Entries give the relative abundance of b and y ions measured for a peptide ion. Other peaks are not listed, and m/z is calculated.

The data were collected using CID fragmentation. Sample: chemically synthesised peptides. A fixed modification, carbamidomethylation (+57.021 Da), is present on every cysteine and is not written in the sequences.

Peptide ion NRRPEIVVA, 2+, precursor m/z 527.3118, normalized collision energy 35
```
189.123  9 [y2]
262.656  3 [b4^2]
271.151  5 [b2]
288.192  2 [y3]
327.178  56 [b5^2]
383.720  24 [b6^2]
392.240  2 [y7^2]
401.276  3 [y4]
427.252  18 [b3]
433.254  75 [b7^2]
470.290  11 [y8^2]
482.788  100 [b8^2]
627.371  11 [y6]
653.348  3 [b5]
783.472  8 [y7]
865.500  4 [b7]
```

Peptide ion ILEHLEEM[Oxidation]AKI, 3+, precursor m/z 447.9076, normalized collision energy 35
```
132.102  2 [y1]
227.175  9 [b2]
247.142  3 [b4^2]
331.234  2 [y3]
368.205  3 [b6^2]
368.681  2 [y6^2]
425.223  6 [y7^2]
432.727  6 [b7^2]
478.269  3 [y4]
493.277  3 [b4]
493.752  7 [y8^2]
506.244  2 [b8^2]
541.763  1 [b9^2]
558.274  56 [y9^2]
605.810  17 [b10^2]
606.361  7 [b5]
607.312  4 [y5]
614.816  100 [y10^2]
736.355  2 [y6]
849.439  2 [y7]
```

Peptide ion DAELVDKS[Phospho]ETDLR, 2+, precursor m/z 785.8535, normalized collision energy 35
```
288.203  100 [y2]
316.114  20 [b3]
386.198  2 [b7^2]
400.663  2 [y6^2]
403.230  9 [y3]
429.198  29 [b4]
464.710  5 [y7^2]
504.278  11 [y4]
522.224  6 [y8^2]
528.266  31 [b5]
534.218  4 [b9^2]
571.758  5 [y9^2]
584.742  2 [b10^2]
628.300  19 [y10^2]
633.320  8 [y5]
643.293  17 [b6]
692.821  7 [y11^2]
728.340  37 [y12^2]
771.388  13 [b7]
800.319  6 [y6]
928.414  13 [y7]
938.387  4 [b8]
1043.441  26 [y8]
1142.509  10 [y9]
1168.477  8 [b10]
1283.504  46 [b11]
1396.588  1 [b12]
```

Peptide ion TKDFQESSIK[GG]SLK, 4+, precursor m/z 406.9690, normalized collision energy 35
```
130.602  3 [y2^2]
147.113  6 [y1]
173.092  7 [b3^2]
230.150  13 [b2]
234.822  5 [y5^3]
246.626  1 [b4^2]
260.197  2 [y2]
263.832  3 [y6^3]
292.843  18 [y7^3]
295.187  6 [y4^2]
310.656  44 [b5^2]
335.857  5 [y8^3]
345.177  5 [b3]
347.229  2 [y3]
351.729  23 [y5^2]
375.177  64 [b6^2]
378.544  71 [y9^3]
395.245  47 [y6^2]
418.693  9 [b7^2]
427.566  8 [y10^3]
438.761  100 [y7^2]
455.893  32 [b11^3]
462.209  12 [b8^2]
465.909  23 [y11^3]
492.245  16 [b4]
503.282  51 [y8^2]
508.607  11 [y12^3]
518.751  3 [b9^2]
567.312  6 [y9^2]
589.367  13 [y4]
620.304  8 [b5]
639.820  3 [b10^2]
698.359  6 [y11^2]
702.451  5 [y5]
749.346  5 [b6]
789.483  1 [y6]
```

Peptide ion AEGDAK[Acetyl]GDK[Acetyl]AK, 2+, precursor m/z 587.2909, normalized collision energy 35
```
201.087  2 [b2]
218.150  12 [y2]
373.135  3 [b4]
388.255  38 [y3]
444.173  1 [b5]
458.740  1 [y8^2]
478.720  4 [b9^2]
487.251  1 [y9^2]
503.282  18 [y4]
514.238  3 [b10^2]
551.772  2 [y10^2]
560.304  100 [y5]
614.278  23 [b6]
671.299  5 [b7]
786.326  24 [b8]
801.446  2 [y7]
916.473  2 [y8]
956.432  16 [b9]
1027.469  24 [b10]
```

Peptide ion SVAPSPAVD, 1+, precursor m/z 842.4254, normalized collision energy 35
```
401.203  30 [y4]
442.230  1 [b5]
488.235  2 [y5]
539.282  1 [b6]
585.288  100 [y6]
610.320  12 [b7]
656.325  41 [y7]
709.388  46 [b8]
```

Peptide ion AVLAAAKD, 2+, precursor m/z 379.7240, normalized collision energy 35
```
134.045  17 [y1]
171.113  31 [b2]
262.140  4 [y2]
284.197  19 [b3]
294.671  28 [y6^2]
313.205  41 [b7^2]
333.177  12 [y3]
344.205  4 [y7^2]
355.234  21 [b4]
404.214  23 [y4]
426.271  11 [b5]
475.251  34 [y5]
497.308  11 [b6]
588.335  100 [y6]
625.403  43 [b7]
```

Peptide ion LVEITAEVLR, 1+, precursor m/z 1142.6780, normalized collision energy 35
```
342.202  4 [b3]
387.271  12 [y3]
516.314  3 [y4]
556.334  3 [b5]
587.351  9 [y5]
627.371  8 [b6]
688.399  4 [y6]
756.414  20 [b7]
801.483  100 [y7]
855.482  18 [b8]
930.525  4 [y8]
968.566  2 [b9]
1029.594  6 [y9]
```